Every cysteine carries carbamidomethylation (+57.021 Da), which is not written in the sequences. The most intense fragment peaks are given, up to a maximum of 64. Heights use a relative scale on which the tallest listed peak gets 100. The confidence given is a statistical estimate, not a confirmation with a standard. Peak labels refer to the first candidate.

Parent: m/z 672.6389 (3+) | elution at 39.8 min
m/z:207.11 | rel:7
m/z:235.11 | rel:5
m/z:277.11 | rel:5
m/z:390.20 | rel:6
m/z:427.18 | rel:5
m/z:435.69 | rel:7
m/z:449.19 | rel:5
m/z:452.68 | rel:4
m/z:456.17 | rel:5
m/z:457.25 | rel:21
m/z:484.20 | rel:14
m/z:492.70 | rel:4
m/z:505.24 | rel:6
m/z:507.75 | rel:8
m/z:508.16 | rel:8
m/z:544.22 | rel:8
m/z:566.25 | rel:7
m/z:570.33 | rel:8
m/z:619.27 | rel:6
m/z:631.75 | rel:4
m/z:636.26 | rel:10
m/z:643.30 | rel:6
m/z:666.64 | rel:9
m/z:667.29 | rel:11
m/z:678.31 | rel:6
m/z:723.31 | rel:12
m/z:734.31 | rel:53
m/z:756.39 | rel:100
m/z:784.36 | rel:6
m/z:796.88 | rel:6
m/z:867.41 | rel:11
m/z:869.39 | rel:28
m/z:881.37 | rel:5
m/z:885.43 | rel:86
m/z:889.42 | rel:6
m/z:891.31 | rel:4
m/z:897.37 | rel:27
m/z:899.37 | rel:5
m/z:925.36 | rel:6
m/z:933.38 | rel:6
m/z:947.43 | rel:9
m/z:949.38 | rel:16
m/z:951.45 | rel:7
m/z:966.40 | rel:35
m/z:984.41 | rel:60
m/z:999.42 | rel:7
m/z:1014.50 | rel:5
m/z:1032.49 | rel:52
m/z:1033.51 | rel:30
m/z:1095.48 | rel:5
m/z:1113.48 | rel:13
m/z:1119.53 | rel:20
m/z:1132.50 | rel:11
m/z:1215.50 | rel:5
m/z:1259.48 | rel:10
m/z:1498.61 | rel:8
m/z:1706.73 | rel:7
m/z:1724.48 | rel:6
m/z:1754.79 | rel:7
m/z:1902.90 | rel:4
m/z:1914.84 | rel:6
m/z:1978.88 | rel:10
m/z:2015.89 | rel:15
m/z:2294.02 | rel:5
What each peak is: 457.25 [y3 +FYK], 570.33 [y4 +L], 756.39 [y6 +GE], 885.43 [y7 +E], 1032.49 [y8 +F], 1119.53 [y9 +S], 1754.79 [y14], 951.45 [y15 2+ +F], 505.24 [b4], 734.31 [b6 +ND], 897.37 [b7 +Y], 449.19 [b7 2+], 984.41 [b8 +S], 492.70 [b8 2+], 566.25 [b9 2+ +F], 1706.73 [b14], 867.41 [y7-H2O], 1014.50 [y8-H2O], 507.75 [y8-H2O 2+], 869.39 [y14-NH3 2+], 966.40 [b8-H2O], 484.20 [b8-NH3 2+], 1113.48 [b9-H2O], 666.64 [p-H2O 3+], 2015.89 [p], 207.11 [SF-CO internal], 235.11 [SF internal], 508.16 [DNDY internal]
Top hit: NFKDNDYSFEGELFYK
Posterior probability: 99%
Other contenders: none in contention
Modified residues: none; Formula: C94H126N20O30; Calculated mass: 2014.8949 Da; Share of listed intensity explained: 70%; From protein: Outer membrane receptor proteins, mostly Fe transport (SAMN05444388_103133, A0A1M5KNR4); Protein's organism: Flavobacterium johnsoniae

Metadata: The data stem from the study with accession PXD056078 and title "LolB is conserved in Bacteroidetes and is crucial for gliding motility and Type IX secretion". This sample is of Flavobacterium johnsoniae origin. Digestion of the proteins employed trypsin. Recorded on timsTOF Pro.